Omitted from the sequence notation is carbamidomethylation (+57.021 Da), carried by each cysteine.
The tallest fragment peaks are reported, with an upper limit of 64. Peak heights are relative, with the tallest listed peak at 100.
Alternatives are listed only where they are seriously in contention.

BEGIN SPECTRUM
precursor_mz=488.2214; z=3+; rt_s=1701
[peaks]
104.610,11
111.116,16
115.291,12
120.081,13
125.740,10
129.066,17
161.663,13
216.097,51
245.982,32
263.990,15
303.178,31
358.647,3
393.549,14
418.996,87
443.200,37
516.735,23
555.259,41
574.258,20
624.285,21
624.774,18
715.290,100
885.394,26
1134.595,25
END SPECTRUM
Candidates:
1. TNTNFGICHDAGR, almost certain
Chemical formula: C59H91N21O21S
Theoretical neutral mass: 1461.6419 Da
Precursor mass error: +0.3 ppm
Share of listed intensity explained: 57%
Protein match: Colipase (CLPS, P04118)
Location: 97-109
Organism: Homo sapiens
Residues the ladder does not order: T1-N2, T3-N4, G6-I7, H9-D10, A11-R13
Fragment ions:
mz,ion
120.081,F immonium
129.066,int(AG)
216.097,b2
303.178,y3
443.200,y8 2+
516.735,y9 2+
555.259,y5
624.285,y11 2+
715.290,y6
885.394,y8

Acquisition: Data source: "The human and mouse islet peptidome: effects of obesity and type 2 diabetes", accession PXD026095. Species listed for the study: Homo sapiens and Mus musculus. These are peptides measured without any protease digest. Instrument for these spectra: Q Exactive.